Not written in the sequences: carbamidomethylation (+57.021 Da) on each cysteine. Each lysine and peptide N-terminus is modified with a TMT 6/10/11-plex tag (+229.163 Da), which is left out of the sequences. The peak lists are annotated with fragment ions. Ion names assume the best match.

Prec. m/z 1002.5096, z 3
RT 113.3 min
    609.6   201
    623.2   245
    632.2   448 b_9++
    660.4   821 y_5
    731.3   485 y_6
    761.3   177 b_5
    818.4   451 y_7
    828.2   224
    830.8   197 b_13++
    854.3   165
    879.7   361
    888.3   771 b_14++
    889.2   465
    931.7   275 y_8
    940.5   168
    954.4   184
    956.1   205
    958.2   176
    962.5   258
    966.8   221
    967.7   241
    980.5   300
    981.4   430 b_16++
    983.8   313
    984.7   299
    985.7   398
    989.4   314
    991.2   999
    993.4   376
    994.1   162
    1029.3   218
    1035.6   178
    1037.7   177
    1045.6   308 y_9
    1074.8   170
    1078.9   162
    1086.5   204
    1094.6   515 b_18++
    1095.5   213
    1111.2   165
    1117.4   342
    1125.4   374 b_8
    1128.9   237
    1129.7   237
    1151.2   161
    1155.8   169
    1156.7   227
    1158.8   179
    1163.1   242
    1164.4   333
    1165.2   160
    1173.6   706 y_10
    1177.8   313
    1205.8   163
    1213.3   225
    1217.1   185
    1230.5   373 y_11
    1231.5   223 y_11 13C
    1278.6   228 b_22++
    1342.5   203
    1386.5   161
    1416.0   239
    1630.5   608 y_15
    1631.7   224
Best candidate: TMSIVSYNHLGNNDGQNLSAPLQFR [confident]
Precursor error: +1.4 ppm; Backbone bonds with an ion: 13 of 24; Protein match: Inositol-3-phosphate synthase 1 (Isyna1, Q9JHU9); Taxon: Mus musculus; Stretches of unproven order: T1-V5, S6-N8, G11-N13, P21-L22, Q23-R25

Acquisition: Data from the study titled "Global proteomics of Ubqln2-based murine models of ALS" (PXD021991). Species listed for the study: Homo sapiens and Mus musculus. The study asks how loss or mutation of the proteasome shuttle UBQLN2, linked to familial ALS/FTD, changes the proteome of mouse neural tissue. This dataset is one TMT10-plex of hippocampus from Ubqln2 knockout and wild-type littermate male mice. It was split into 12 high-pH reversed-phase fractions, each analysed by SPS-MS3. Sample conditions: material: hippocampus; tmt channels: Ubqln2 knockout and wild type littermates mixed; method: TMT10-plex SPS-MS3, Orbitrap Fusion; fraction: 1. Cleavage enzyme: trypsin. The method of fragmentation was CID. Fragment masses are of low resolution, good to about 0.5 m/z.